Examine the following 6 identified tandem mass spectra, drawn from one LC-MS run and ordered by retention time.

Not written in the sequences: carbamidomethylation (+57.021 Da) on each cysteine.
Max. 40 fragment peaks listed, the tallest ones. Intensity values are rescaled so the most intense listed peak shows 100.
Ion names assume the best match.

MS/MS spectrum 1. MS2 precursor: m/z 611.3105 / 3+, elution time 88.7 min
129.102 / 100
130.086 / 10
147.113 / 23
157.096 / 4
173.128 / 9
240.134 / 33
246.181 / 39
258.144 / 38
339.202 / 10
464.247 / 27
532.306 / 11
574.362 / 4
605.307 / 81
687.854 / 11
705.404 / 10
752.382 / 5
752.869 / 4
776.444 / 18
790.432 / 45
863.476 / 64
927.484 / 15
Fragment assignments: 147.113 = y1 +K; 246.181 = y2 +V; 790.432 = y8; 927.484 = y9 +H; 464.247 = y9++; 687.854 = y13++; 752.382 = y14++ +E; 129.102 = y1-H2O; 130.086 = y1-NH3; 258.144 = y5-H2O++; 605.307 = p-H2O+++
Proposed peptide: EAKESFNVHGISTGEVK
How sure: probable
Also possible: none close
Chemical formula: C79H126N22O28
Calculated monoisotopic mass: 1830.9112 Da

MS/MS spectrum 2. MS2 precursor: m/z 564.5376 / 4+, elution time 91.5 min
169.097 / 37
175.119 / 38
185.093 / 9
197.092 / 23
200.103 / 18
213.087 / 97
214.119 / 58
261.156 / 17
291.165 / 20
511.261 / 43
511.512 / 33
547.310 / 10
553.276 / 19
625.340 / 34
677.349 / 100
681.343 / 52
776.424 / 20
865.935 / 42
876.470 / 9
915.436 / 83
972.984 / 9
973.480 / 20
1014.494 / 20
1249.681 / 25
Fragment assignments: 261.156 = y2 +NK; 876.470 = y8; 1249.681 = y11 +PYI; 625.340 = y11++; 865.935 = y16++; 972.984 = y18++ +DV; 681.343 = y19+++ +P; 511.261 = y19++++; 214.119 = b2 +VN; 197.092 = b2-NH3; 511.512 = y19++++ isotope; 973.480 = y18++ isotope
Proposed peptide: VNPDVDAGTHPYISTGLKENK
How sure: probable
Also possible: none close
Chemical formula: C98H155N27O34
Calculated monoisotopic mass: 2254.1230 Da

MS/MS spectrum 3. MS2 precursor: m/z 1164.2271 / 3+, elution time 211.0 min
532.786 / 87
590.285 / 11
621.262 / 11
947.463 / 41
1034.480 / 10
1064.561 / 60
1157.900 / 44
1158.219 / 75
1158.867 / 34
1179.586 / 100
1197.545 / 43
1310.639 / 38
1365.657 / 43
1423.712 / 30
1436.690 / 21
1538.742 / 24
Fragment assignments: 1064.561 = y9; 532.786 = y9++; 621.262 = b5; 947.463 = b8 +LNV; 1034.480 = b9 +S; 1197.545 = b10 +Y; 1310.639 = b11 +L; 1423.712 = b12 +I; 1538.742 = b13 +D; 590.285 = b10-H2O++; 1158.219 = p-H2O+++
Proposed peptide: RGEYDLNVSYLIDNQSSQAWSGNMFAQLKR
How sure: probable
Also possible: none close
Chemical formula: C152H232N44O49S
Calculated monoisotopic mass: 3489.6736 Da

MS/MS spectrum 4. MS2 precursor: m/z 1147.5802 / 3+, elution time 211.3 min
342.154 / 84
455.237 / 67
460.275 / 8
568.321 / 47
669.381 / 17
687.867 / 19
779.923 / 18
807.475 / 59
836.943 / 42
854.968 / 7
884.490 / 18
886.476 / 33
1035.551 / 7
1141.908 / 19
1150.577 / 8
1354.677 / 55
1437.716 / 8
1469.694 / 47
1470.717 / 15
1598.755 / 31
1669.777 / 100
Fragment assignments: 460.275 = y4; 807.475 = y7 +PHL; 1035.551 = y9 +NN; 1150.577 = y10 +D; 1354.677 = y12 +GF; 1469.694 = y13 +D; 1598.755 = y14 +E; 1669.777 = y15 +A; 342.154 = b3 +GFH; 455.237 = b4 +L; 568.321 = b5 +L; 884.490 = b8 +TSK; 687.867 = b12++; 779.923 = b14++ +IA; 836.943 = b15++ +N; 886.476 = b16++ +V; 1141.908 = p-NH3+++
Proposed peptide: GFHLLTSKPVMYIANVAEDGFDNNPHLDVVK
How sure: secure
Also possible: none close
Chemical formula: C156H238N40O46S
Calculated monoisotopic mass: 3439.7235 Da

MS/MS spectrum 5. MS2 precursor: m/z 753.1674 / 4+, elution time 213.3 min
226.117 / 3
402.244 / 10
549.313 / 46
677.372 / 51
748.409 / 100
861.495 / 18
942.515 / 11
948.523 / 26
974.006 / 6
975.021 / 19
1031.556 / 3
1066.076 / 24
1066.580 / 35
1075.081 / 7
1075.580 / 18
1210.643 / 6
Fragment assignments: 402.244 = y3 +NLR; 549.313 = y4 +F; 677.372 = y5 +Q; 748.409 = y6 +A; 861.495 = y7 +I; 948.523 = y8 +S; 942.515 = y26+++; 1210.643 = b11; 975.021 = b19++; 1031.556 = b20++ +L; 1075.081 = b21++ +S; 1066.076 = b21-H2O++; 226.117 = internal PQ; 1066.580 = b21-H2O++ isotope
Proposed peptide: ALGELNLRDLDKAPQLSGGLSIAQFNLR
How sure: probable
Also possible: none close
Chemical formula: C132H221N39O41
Calculated monoisotopic mass: 3008.6407 Da

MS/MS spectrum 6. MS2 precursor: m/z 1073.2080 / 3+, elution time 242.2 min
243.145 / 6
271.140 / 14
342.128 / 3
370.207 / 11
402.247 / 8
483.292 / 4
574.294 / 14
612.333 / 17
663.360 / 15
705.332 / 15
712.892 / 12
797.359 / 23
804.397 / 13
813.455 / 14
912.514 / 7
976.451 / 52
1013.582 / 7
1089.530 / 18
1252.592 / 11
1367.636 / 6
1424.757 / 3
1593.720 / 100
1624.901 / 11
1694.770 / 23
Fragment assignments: 402.247 = y3 +LNR; 574.294 = y5 +GD; 705.332 = y6 +M; 804.397 = y7 +V; 976.451 = y9 +GD; 1089.530 = y10 +L; 1252.592 = y11 +Y; 1367.636 = y12 +D; 1593.720 = y14 +PE; 797.359 = y14++; 1694.770 = y15 +T; 271.140 = b4; 370.207 = b5 +V; 483.292 = b6 +L; 612.333 = b7 +E; 663.360 = b13++; 712.892 = b14++ +V; 1624.901 = b16 +VT; 243.145 = a4; 342.128 = internal PED
Proposed peptide: GGGVVLEPIM[+15.9949]KVEVVTPEDYLGDVMGDLNR
How sure: secure
Also possible: none close
Chemical formula: C140H229N35O47S2
Calculated monoisotopic mass: 3216.6047 Da

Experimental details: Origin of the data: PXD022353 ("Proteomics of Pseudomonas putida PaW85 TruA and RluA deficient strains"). Sample from Pseudomonas putida KT2440. Conditions of this sample: strain: PaW85 (KT2440 isogenic); material: whole cells; genotype: rluA deletion; medium: M9 glucose + casamino acids; time: mid-log phase. Peptides were generated by digestion with trypsin. The instrument in this experiment was LTQ Orbitrap XL.